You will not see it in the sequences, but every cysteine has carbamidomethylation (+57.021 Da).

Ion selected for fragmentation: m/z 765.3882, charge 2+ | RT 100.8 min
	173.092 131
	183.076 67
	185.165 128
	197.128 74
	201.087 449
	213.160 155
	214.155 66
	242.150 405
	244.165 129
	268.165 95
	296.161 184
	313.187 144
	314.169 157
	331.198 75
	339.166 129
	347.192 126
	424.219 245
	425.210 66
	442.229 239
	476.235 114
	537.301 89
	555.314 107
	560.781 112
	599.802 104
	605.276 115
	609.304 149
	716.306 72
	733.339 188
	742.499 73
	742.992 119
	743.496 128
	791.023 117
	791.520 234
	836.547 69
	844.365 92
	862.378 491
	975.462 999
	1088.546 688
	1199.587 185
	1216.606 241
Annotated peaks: y_3 +AEK = 347.19, y_4 +E = 476.24, y_5 +E = 605.28, y_6 +Q = 733.34, y_7 +E = 862.38, y_8 +L = 975.46, y_9 +I = 1088.55, y_10 +Q = 1216.61, b_2 +EA = 201.09, b_3 +L = 314.17, b_4 +Q = 442.23, b_5 +I = 555.31, y_6-NH3 = 716.31, y_7-H2O = 844.37, y_10-NH3 = 1199.59, y_10-H2O++ = 599.80, b_2-H2O = 183.08, b_3-H2O = 296.16, b_4-H2O = 424.22, b_5-H2O = 537.30, a_2 = 173.09, int. LQ-CO = 214.16, int. LQ = 242.15, int. ALQ = 313.19
Sequence: EALQILEQEEAEK
Certainty: 0.99
Modifications: none; Theoretical neutral mass: 1528.7621 Da; Mass error: -0.1 ppm; Intensity explained: 75%; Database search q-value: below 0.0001; Neutral mass: 1528.762 Da; Order not shown by the fragments: E1-A2, A11-K13

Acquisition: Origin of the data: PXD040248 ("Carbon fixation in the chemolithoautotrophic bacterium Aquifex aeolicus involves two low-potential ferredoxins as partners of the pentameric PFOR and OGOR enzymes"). The sample derives from Aquifex aeolicus. Conditions of this sample: strain: VF5; material: cells; medium: SME mineral medium with thiosulfate under H2/CO2; time: late exponential phase; extract: total protein extract (5% SDS), S-Trap digestion. Digestion of the proteins employed trypsin. MS2 spectra: HCD, acquired on Q Exactive.